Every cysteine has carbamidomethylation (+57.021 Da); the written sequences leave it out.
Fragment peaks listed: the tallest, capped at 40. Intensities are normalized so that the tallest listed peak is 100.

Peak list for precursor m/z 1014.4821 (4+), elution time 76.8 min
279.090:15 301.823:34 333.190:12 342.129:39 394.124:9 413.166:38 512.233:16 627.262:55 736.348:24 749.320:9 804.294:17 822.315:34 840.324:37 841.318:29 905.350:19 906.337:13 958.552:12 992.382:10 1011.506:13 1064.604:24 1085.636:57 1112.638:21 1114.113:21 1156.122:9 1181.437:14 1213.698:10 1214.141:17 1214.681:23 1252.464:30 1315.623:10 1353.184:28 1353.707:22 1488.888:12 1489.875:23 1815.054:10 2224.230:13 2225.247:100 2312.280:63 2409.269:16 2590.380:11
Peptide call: ATSSSM[Oxidation]CVPDEAVDYDSPPDTPLDFKKPLGTGITLWK [60%]
Fragment annotation: 333.190 y2; 342.129 internal PDE; 394.124 internal DYD; 413.166 internal PDEA; 512.233 internal PDEAV; 627.262 internal PDEAVD; 822.315 b8-H2O; 840.324 b8; 1085.636 y10; 1112.638 y20++; 1156.122 y21++; 1181.437 b11; 1252.464 b12; 1488.888 y13; 2224.230 y20; 2409.269 y22-NH3

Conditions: The sample was obtained from Sordaria macrospora. Sample details: strain: R19027 (wild type); genotype: wild type; genome: PRJNA391581; material: mycelium; time: 7 days; medium: BMM liquid medium; method: trypsin digestion, pH 8. Protein cleavage by trypsin.